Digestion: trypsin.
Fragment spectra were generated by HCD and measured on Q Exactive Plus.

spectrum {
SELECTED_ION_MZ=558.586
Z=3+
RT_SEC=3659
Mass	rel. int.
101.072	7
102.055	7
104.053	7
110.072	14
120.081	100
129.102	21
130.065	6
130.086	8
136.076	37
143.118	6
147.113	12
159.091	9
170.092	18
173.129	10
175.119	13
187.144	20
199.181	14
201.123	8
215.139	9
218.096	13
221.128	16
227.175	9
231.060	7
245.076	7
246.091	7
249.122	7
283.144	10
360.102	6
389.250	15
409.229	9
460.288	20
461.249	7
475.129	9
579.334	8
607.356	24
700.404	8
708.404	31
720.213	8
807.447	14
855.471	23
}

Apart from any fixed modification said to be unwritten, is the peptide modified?
Yes; a diglycine remnant of ubiquitin on K12.

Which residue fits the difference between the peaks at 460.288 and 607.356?
The step is 147.068; phenylalanine (F) has residue mass 147.068 and matches it.

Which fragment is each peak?
y1 147.113; y2 389.250; y3 460.288; y4 607.356; y5 708.404; y6 855.471; b2 246.091; b6 720.213; y1-H2O 129.102; y1-NH3 130.086; a2 218.096; int(FT-CO) 221.128; int(DD) 231.060; int(DE) 245.076; int(FT) 249.122; int(DDE) 360.102; int(FAK[GG]) 461.249; int(DDDE) 475.129; imm E 102.055; imm M 104.053; imm F 120.081

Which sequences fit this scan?
NMDDDEVFTFAK[GG]K - 0.99

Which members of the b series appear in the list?
b2 and b6.

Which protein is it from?
Pyridoxal 5'-phosphate synthase-like subunit PDX1.2 (PDX12, Q9ZNR6), residues 197 to 209 (other genes whose proteins hold it: 4).

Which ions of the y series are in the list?
y1, y2, y3, y4, y5 and y6.